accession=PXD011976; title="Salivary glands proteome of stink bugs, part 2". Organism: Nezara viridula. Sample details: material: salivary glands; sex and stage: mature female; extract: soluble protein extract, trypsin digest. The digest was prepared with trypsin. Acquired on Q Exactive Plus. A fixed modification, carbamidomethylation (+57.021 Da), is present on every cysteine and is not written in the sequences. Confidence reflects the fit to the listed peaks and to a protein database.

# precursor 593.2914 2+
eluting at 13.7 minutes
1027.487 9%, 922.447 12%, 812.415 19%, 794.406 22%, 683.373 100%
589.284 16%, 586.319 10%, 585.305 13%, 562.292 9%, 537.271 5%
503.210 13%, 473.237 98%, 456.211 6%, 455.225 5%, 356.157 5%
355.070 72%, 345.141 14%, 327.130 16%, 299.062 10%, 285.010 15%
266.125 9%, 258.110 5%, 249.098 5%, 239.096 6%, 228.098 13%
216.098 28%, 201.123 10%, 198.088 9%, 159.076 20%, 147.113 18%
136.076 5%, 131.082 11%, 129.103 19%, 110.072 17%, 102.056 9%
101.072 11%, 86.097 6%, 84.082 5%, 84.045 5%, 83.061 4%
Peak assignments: 147.113 y(1) | 473.237 y(4) | 586.319 y(5) | 683.373 y(6) | 812.415 y(7) | 159.076 b(2) | 503.210 b(5) | 129.103 y(1)-H2O | 455.225 y(4)-H2O | 456.211 y(4)-NH3 | 794.406 y(7)-H2O | 228.098 b(3)-H2O | 356.157 b(4)-H2O | 131.082 a(2) | 198.088 int. SQ-H2O | 216.098 int. SQ | 258.110 int. QE | 327.130 int. PND | 345.141 int. SQE | 537.271 int. PLPND | 84.045 imm. E-H2O | 84.082 imm. K-NH3 | 86.097 imm. L/I | 101.072 imm. Q | 102.056 imm. E
Putative peptide: ASSQEPLPNDK
Assignment confidence: 99%
Modifications: none; Intensity explained: 69%; Organism: Nezara viridula; Order taken from the database: A1-S2, S3-Q4, P8-D10